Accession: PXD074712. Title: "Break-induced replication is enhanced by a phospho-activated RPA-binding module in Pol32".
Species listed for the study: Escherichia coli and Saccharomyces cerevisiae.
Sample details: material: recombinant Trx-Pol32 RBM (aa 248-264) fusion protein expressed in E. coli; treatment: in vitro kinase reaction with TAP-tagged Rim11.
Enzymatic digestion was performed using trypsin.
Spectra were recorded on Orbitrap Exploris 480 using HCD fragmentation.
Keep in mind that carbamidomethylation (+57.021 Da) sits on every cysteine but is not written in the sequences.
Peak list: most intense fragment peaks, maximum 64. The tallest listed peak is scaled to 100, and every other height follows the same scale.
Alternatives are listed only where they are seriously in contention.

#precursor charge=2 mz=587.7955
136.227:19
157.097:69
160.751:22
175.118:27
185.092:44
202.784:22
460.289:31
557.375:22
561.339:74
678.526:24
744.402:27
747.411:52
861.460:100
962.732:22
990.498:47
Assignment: SPENWTTALR 0.99
PTMs: none; Calculated monoisotopic mass: 1173.5778 Da; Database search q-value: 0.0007; Protein: Probable 9-O-acetyl-N-acetylneuraminic acid deacetylase (nanS, P39370); Order not shown by the fragments: S1-P2, T7-L9
Ion assignments:
157.10: a2
175.12: y1
185.09: b2
460.29: y4
561.34: y5
747.41: y6
861.46: y7
990.50: y8